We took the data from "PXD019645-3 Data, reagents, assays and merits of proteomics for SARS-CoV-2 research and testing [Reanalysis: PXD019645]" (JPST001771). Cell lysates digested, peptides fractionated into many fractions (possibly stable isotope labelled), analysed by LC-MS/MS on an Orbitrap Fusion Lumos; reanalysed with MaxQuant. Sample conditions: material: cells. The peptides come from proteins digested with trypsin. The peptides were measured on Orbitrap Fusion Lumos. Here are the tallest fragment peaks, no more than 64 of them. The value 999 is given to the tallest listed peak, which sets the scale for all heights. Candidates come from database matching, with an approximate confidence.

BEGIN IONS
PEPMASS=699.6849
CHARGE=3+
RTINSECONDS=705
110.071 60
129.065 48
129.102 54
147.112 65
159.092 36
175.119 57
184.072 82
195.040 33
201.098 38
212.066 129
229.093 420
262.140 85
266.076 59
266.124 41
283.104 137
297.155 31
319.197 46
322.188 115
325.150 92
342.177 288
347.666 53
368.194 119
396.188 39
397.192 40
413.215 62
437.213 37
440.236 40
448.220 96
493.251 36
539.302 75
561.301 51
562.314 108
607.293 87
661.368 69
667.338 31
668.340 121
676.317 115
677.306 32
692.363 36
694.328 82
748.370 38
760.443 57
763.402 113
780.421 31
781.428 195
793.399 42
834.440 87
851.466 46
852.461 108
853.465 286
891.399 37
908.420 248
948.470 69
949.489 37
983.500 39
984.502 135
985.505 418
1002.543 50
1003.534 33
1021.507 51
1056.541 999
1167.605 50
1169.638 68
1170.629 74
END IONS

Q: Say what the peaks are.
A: 147.112 [y1] | 319.197 [y3] | 692.363 [y6] | 763.402 [y7] | 834.440 [y8] | 948.470 [y9] | 266.124 [b2] | 493.251 [b4] | 607.293 [b5] | 694.328 [b6] | 347.666 [b6++] | 793.399 [b7] | 908.420 [b8] | 1021.507 [b9] | 129.102 [y1-H2O] | 676.317 [b6-H2O] | 677.306 [b6-NH3] | 891.399 [b8-NH3] | 110.071 [immonium H]

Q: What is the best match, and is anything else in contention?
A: HQNLNSVDLQNAAEMLTAK
Reliability: high
Also possible: none in contention

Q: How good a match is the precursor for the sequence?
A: Calculated m/z: 699.6846; error: +0.4 ppm.